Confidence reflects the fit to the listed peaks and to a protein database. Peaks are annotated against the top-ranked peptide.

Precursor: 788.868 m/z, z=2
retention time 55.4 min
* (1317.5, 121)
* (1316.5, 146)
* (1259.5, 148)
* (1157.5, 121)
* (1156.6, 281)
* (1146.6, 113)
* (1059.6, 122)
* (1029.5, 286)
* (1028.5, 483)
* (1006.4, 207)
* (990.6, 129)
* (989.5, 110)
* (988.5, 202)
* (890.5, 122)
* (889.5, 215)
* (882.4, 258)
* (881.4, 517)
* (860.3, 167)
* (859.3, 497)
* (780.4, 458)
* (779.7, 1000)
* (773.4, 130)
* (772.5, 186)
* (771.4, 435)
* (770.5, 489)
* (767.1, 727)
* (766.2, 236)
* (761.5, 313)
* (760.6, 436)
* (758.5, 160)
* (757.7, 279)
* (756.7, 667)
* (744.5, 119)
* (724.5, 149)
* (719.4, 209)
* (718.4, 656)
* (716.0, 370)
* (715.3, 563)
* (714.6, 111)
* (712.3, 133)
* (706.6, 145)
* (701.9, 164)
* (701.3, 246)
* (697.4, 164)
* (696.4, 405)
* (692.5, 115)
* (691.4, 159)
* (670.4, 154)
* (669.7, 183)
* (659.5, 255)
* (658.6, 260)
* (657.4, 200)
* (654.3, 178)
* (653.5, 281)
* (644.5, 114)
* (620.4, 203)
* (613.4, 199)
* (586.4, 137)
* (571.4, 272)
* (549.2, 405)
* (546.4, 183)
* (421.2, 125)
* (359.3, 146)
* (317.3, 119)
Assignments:
y_3 421.2
y_4 549.2
b_4 571.4
y_5 696.4
y_5 13C 697.4
b_5-NH3 701.3
b_10++ 715.3
b_5 718.4
b_5 13C 719.4
precursor-H2O++ 779.7
y_6 859.3
y_6 13C 860.3
b_6 881.4
b_6 13C 882.4
y_7-H2O 988.5
y_7-H2O 13C 989.5
y_7 1006.4
b_7 1028.5
b_7 13C 1029.5
b_8 1156.6
b_8 13C 1157.5
b_9 1316.5
b_9 13C 1317.5
First choice: RDWLFYFQC(cam)IE
Match probability: 0.99
Share of listed intensity explained: 44% | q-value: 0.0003 | Measured neutral mass: 1575.721 Da | Specificity: one end was not made by the enzyme | Stretches of unproven order: R1-L4

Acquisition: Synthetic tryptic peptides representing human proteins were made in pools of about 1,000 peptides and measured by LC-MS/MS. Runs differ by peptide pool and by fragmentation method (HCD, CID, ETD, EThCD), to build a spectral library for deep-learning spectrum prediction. Spectra were acquired by CID fragmentation; the instrument was Orbitrap Fusion ETD. Expect fragment mass errors of up to 0.5 m/z. Source: synthetic peptides.